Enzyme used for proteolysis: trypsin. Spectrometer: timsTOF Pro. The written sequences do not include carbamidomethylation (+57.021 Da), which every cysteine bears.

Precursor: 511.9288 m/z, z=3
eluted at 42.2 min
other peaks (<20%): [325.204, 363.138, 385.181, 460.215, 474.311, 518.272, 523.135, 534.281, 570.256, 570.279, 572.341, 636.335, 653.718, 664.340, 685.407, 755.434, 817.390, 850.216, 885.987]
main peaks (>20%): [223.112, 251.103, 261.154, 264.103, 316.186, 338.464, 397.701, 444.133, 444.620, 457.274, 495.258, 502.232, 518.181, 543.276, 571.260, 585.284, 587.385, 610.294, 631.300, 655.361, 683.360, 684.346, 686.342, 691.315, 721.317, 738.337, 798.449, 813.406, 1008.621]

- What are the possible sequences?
  DFLHGLIQDYAGGK, 99%

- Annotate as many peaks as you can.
  495.258 is y5, 738.337 is y7, 261.154 is y3, 610.294 is y6, 721.317 is y7-NH3, 683.360 is b6, 636.335 is y12^2+, 570.256 is b5

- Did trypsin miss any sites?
  No.